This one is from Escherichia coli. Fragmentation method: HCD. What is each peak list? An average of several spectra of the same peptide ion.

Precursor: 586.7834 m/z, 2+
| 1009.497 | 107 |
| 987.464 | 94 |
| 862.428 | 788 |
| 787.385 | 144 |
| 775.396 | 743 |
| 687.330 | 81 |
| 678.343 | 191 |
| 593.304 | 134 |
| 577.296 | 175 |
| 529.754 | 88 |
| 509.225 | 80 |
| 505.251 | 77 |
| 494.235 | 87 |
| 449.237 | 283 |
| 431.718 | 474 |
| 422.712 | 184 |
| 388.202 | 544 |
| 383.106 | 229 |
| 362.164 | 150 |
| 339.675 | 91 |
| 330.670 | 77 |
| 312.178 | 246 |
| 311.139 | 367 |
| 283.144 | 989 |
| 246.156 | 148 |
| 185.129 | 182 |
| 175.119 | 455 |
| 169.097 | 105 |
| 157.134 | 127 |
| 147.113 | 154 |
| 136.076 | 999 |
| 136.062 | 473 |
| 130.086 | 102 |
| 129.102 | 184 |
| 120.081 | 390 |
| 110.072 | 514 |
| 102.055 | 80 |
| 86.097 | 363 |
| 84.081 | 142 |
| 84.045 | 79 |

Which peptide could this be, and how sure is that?
1. YFSPTQHHR	99%

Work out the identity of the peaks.
84.045 -> imm Q-NH3, 110.072 -> imm H, 120.081 -> imm F, 136.076 -> imm Y, 175.119 -> y1, 283.144 -> a2, 311.139 -> b2, 312.178 -> y2, 330.670 -> y5-H2O 2+, 339.675 -> y5 2+, 388.202 -> y6 2+, 422.712 -> y7-H2O 2+, 431.718 -> y7 2+, 449.237 -> y3, 505.251 -> y8 2+, 577.296 -> y4, 678.343 -> y5, 775.396 -> y6, 862.428 -> y7, 1009.497 -> y8

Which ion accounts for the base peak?
The signal at m/z 136.076 is annotated imm Y: the immonium ion of tyrosine.

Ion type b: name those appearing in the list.
b2.

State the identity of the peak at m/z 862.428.
mz=862.428; ion=y7; description=the last 7 residues (SPTQHHR), charge 1+